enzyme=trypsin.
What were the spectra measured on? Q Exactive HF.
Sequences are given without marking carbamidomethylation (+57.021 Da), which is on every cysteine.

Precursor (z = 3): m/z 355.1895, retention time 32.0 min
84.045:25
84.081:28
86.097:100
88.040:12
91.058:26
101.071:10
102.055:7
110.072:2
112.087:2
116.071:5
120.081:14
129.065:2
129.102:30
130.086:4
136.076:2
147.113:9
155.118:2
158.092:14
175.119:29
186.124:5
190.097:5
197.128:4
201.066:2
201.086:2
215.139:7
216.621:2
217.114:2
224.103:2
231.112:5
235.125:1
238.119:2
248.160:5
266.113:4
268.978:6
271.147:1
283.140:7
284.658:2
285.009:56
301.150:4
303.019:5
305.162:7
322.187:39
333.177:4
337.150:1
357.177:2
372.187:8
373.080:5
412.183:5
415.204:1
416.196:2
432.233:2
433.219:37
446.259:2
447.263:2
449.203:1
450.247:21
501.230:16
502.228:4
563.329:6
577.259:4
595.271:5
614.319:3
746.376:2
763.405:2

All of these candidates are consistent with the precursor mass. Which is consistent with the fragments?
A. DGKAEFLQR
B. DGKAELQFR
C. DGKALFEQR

Which one? B, DGKAELQFR. In terms of matched b and y ions, the counts are 7 for A, 10 for B and 5 for C.

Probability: 99%
Peak assignments: immonium E-H2O at 84.045; immonium K-NH3 at 84.081; immonium L/I at 86.097; a1 at 88.040; immonium Q at 101.071; immonium E at 102.055; immonium R-NH3 at 112.087; immonium F at 120.081; y1-NH3 at 158.092; y1 at 175.119; int. GK at 186.124; int. AE at 201.086; y3-NH3 2+ at 217.114; b3-H2O at 283.140; b3 at 301.150; y2-NH3 at 305.162; y2 at 322.187; b4 at 372.187; y3-H2O at 432.233; y3-NH3 at 433.219; y7 2+ at 446.259; y3 at 450.247; b5 at 501.230; y4 at 563.329; b6 at 614.319; y6-NH3 at 746.376; y6 at 763.405